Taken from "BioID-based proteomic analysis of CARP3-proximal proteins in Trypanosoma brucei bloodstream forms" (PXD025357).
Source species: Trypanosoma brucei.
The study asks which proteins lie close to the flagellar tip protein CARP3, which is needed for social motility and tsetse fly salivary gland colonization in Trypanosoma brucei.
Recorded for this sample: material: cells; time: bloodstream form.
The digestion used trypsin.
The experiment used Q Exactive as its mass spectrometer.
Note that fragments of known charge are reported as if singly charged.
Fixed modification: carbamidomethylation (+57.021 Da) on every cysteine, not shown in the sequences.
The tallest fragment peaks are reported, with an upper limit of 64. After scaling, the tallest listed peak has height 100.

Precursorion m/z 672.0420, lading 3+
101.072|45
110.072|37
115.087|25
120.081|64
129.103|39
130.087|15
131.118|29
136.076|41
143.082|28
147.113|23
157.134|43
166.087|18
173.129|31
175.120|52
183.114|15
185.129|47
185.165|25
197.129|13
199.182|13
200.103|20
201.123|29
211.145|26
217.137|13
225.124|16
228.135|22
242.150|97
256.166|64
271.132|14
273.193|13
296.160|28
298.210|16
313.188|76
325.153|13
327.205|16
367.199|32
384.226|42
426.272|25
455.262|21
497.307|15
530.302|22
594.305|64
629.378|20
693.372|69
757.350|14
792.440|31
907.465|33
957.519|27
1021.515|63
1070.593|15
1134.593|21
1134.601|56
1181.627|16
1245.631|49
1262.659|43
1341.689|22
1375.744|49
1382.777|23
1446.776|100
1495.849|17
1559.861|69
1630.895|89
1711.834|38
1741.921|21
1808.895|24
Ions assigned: 175.120 -> y1, 594.305 -> y5, 693.372 -> y6, 792.440 -> y7, 907.465 -> y8, 1021.515 -> y9, 1134.593 -> y10, 1262.659 -> y11, 1375.744 -> y12, 1446.776 -> y13, 1559.861 -> y14, 1630.895 -> y15, 143.082 -> b2, 256.166 -> b3, 384.226 -> b4, 455.262 -> b5, 530.302 -> y5-CH4SO, 629.378 -> y6-CH4SO, 957.519 -> y9-CH4SO, 1070.593 -> y10-CH4SO, 1245.631 -> y11-NH3, 1382.777 -> y13-CH4SO, 1741.921 -> y16-NH3, 367.199 -> b4-NH3, 115.087 -> a2, 157.134 -> internal-AL-CO, 185.129 -> internal-AL, 200.103 -> internal-QA, 228.135 -> internal-LN, 242.150 -> internal-LQ, 313.188 -> internal-ALQ, 426.272 -> internal-LQAI, 101.072 -> imm. Q
Sequences that fit:
- AALQAIALQLNDVVGSM[+15.9949]KR - 99%
PTMs: oxidation on M17 | Formula: C86H152N26O27S | Monoisotopic mass: 2013.1041 Da | Explained intensity: 66% | Cleavages seen: 14 of 18 | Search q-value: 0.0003 | Source protein: Glycerol kinase, glycosomal (GK, Q9NJP9) | Position in protein: 390-408 | Observed mass: 2013.104 Da | Order not fixed by the main ion series: G15-K18